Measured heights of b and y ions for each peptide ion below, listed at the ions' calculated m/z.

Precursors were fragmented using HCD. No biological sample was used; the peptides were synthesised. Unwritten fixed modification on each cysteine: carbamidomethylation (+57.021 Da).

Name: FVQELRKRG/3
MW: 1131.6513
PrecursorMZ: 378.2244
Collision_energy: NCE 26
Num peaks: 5
247.1441 30 b2
315.2139 70 y5^2
379.7352 50 y6^2
443.7645 999 y7^2
493.2987 559 y8^2

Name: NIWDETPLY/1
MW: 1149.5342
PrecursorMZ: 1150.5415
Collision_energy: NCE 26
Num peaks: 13
228.1343 220 b2
295.1652 40 y2
392.2180 779 y3
414.2136 270 b3
493.2657 390 y4
529.2405 210 b4
622.3083 20 y5
658.2831 350 b5
737.3352 30 y6
759.3308 999 b6
856.3835 110 b7
923.4146 130 y7
969.4677 140 b8

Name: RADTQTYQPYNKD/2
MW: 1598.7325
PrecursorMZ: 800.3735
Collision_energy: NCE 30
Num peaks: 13
262.1397 217 y2
343.1725 109 b3
376.1827 174 y3
482.7278 43 b8^2
531.2542 43 b9^2
572.2787 65 b5
636.2988 456 y5
673.3264 109 b6
836.3897 195 b7
964.4483 999 b8
1224.5643 174 b10
1257.5746 22 y10
1338.6073 174 b11

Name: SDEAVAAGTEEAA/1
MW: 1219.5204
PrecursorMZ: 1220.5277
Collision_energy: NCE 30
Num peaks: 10
203.0663 120 b2
332.1089 310 b3
403.1460 999 b4
502.2144 519 b5
573.2515 589 b6
644.2886 360 b7
648.2835 210 y7
701.3101 280 b8
719.3206 170 y8
802.3577 160 b9

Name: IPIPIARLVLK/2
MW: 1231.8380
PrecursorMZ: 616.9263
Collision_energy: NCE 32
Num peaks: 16
147.1128 60 y1
211.1441 490 b2
260.1969 50 y2
324.2282 100 b3
421.2809 10 b4
455.3158 480 y8^2
487.3315 20 b9^2
511.8579 60 y9^2
560.3843 250 y10^2
699.4875 30 y6
812.5717 40 y7
909.6244 999 y8
973.6557 50 b9
1022.7084 130 y9
1086.7397 30 b10
1119.7612 50 y10

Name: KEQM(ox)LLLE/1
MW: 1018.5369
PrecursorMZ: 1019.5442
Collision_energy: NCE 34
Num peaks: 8
148.0604 30 y1
258.1448 313 b2
386.2034 477 b3
533.2388 253 b4
634.3480 45 y5
646.3229 716 b5
759.4069 999 b6
872.4910 597 b7

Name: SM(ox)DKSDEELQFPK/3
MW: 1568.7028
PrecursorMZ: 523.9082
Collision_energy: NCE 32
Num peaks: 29
147.1128 230 y1
235.0747 170 b2
244.1656 999 y2
260.1499 20 y4^2
316.6920 70 y5^2
340.6314 110 b6^2
350.1017 60 b3
391.2340 509 y3
405.1527 90 b7^2
469.6740 120 b8^2
478.1966 60 b4
503.2480 90 y8^2
519.2925 430 y4
526.2161 40 b9^2
565.2286 30 b5
590.2454 20 b10^2
610.8115 40 y10^2
632.3766 579 y5
668.3250 250 y11^2
680.2556 180 b6
741.8427 120 y12^2
761.4192 320 y6
809.2982 220 b7
890.4618 80 y7
938.3408 280 b8
1005.4888 30 y8
1051.4248 40 b9
1092.5208 120 y9
1179.4834 20 b10

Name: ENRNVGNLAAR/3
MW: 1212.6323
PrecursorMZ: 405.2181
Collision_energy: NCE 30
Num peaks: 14
175.1190 330 y1
215.6423 30 y4^2
246.1561 480 y2
317.1932 999 y3
400.1939 90 b3
430.2773 460 y4
485.7807 50 y9^2
514.2368 390 b4
542.8021 110 y10^2
544.3202 440 y5
601.3416 430 y6
613.3052 60 b5
670.3267 180 b6
784.3696 290 b7

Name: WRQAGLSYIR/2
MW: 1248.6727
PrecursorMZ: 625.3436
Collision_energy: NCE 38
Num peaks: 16
175.1190 999 y1
288.2030 80 y2
343.1877 280 b2
451.2664 80 y3
471.2463 40 b3
532.3040 160 y9^2
538.2984 160 y4
599.3049 80 b5
651.3824 40 y5
708.4039 240 y6
712.3889 120 b6
779.4410 360 y7
799.4210 280 b7
907.4996 599 y8
962.4843 320 b8
1075.5684 80 b9

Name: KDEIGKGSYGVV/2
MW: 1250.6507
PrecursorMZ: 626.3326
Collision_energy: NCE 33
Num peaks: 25
118.0863 703 y1
217.1547 629 y2
244.1292 999 b2
274.1761 74 y3
373.1718 592 b3
408.2165 74 b8^2
437.2395 74 y4
440.2504 37 y9^2
486.2558 925 b4
489.7482 111 b9^2
504.7717 259 y10^2
518.2589 333 b10^2
543.2773 333 b5
567.7931 814 b11^2
671.3723 370 b6
709.3879 148 y7
728.3937 185 b7
766.4094 629 y8
815.4258 185 b8
879.4935 222 y9
978.4891 333 b9
1008.5360 185 y10
1035.5105 481 b10
1123.5630 296 y11
1134.5790 185 b11

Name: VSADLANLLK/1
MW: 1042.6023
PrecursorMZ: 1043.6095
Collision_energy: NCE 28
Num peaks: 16
147.1128 30 y1
187.1077 20 b2
260.1969 80 y2
373.1718 170 b4
373.2809 170 y3
486.2558 170 b5
487.3239 609 y4
557.2930 190 b6
558.3610 410 y5
671.3359 420 b7
671.4450 599 y6
784.4199 999 b8
786.4720 150 y7
857.5091 140 y8
897.5040 240 b9
944.5411 70 y9

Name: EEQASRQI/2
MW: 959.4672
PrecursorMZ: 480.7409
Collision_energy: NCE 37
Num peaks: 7
132.1019 110 y1
259.0925 90 b2
416.2616 150 y3
503.2936 709 y4
574.3307 999 y5
702.3893 629 y6
831.4319 60 y7

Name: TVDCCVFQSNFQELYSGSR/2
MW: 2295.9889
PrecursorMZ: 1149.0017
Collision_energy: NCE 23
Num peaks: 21
175.1190 113 y1
319.1725 354 y3
406.2045 999 y4
476.1810 97 b4
569.2678 790 y5
636.2116 113 b5
682.3519 500 y6
735.2800 387 b6
811.3945 403 y7
882.3484 354 b7
939.4531 451 y8
991.4302 306 y16^2
1010.4070 258 b8
1048.9436 886 y17^2
1086.5215 483 y9
1097.4391 306 b9
1200.5643 370 y10
1211.4819 129 b10
1287.5964 838 y11
1415.6550 451 y12
1562.7234 435 y13